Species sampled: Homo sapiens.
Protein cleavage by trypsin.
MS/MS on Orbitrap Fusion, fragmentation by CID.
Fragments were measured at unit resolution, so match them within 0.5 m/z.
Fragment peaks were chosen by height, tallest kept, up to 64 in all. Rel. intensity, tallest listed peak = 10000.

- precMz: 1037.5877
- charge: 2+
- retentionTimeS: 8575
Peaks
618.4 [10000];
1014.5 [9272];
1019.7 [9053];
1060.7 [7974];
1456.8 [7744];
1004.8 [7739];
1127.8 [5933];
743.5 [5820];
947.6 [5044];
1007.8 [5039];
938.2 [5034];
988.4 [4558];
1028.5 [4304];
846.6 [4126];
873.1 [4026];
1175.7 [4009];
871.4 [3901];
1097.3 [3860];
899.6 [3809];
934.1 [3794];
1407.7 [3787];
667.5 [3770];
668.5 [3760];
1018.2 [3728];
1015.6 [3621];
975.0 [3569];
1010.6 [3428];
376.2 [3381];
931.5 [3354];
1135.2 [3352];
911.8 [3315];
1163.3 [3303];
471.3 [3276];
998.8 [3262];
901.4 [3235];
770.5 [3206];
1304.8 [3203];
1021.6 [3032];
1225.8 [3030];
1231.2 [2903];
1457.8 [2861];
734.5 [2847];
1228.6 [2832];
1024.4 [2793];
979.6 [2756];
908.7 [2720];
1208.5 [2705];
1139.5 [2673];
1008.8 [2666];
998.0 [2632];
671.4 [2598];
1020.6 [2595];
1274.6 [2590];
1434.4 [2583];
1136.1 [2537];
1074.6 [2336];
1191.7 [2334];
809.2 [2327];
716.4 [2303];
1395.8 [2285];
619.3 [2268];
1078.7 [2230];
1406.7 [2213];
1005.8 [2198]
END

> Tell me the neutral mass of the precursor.
Evaluating 2 × (m/z − 1.00728) gives 2073.161 Da.

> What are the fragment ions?
y(1) at 376.2, y(3) at 618.4, y(5) at 846.6, y(6) at 947.6, y(7) at 1060.7, y(8) at 1175.7, y(9) at 1304.8, b(2) at 471.3, b(4) at 671.4, b(5) at 770.5, b(6) at 899.6, b(7) at 1014.5, b(8) at 1127.8, b(9) at 1228.6, b(11) at 1456.8, y(4)-NH3 at 716.4, precursor-H2O++ at 1028.5, y(3) isotope at 619.3, b(7) isotope at 1015.6, b(11) isotope at 1457.8

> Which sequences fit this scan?
1. (+229.16)-LQAEVEDLTIDLEK(+229.16) (0.99)

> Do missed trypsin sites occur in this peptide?
Missed cleavages: none.

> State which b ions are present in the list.
b2, b4, b5, b6, b7, b8, b9 and b11.

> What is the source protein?
Putative uncharacterized protein MYH16 (MYH16, Q9H6N6), residues 584 to 597.